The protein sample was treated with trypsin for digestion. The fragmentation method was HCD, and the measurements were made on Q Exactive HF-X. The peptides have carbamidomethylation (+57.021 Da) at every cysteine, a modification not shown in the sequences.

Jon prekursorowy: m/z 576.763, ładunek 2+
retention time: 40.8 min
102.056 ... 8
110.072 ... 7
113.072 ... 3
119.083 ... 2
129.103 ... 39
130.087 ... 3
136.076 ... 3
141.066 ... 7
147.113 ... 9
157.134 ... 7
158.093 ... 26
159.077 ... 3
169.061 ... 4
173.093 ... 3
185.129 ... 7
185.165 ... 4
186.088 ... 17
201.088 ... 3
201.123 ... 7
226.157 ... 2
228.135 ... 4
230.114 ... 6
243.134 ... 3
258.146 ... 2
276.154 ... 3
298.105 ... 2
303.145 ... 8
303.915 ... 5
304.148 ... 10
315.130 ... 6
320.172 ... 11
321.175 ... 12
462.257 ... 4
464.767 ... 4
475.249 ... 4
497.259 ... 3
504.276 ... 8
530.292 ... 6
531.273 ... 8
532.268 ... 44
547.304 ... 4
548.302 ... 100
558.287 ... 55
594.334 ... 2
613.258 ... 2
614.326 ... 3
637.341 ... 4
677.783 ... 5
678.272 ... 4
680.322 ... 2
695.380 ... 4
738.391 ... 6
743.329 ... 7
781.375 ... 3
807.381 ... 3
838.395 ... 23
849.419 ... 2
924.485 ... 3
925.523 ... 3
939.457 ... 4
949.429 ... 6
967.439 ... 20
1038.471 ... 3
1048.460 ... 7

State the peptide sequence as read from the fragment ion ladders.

The precursor, m/z 576.763 with charge state 2+, has neutral mass 1151.511 Da.

With water plus a proton (19.018) as the starting point, the y ladder from the C-terminus reads:
y1 147.113: +128.095 = K
y2 276.154: +129.041 = E
y4 462.257: +186.103 = possibly S + V (order not shown)
y ion 680.322: +218.065 = possibly A + M(+15.99), or M + S (order not shown)
y ion 781.375: +101.053 = T
y ion 838.395: +57.020 = G
y ion 967.439: +129.044 = E
y ion 1038.471: +71.032 = A
What is left from the last y ion to MH+: 114.05 = N

The b series goes from the N-terminus, and its starting value is a proton (1.007):
b2 186.088: +185.081 = possibly A + N, or G + Q (order not shown)
b3 315.130: +129.042 = E

Combined: NAEGT<218.065><186.103>EK. These steps give only the mass of each gap.

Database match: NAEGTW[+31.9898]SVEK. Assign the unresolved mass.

W[+31.9898] accounts for the 218.065 gap (calc. 218.069).
SV accounts for the 186.103 gap (calc. 186.100).
The peptide's calculated mass is 1151.509 Da.

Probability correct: 0.90
Labelled peaks: 102.056 immonium E, 129.103 y1-H2O, 130.087 y1-NH3, 147.113 y1, 158.093 a2, 169.061 b2-NH3, 186.088 b2, 258.146 y2-H2O, 276.154 y2, 298.105 b3-NH3, 315.130 b3, 462.257 y4, 680.322 y5, 781.375 y6, 838.395 y7, 949.429 y8-H2O, 967.439 y8, 1038.471 y9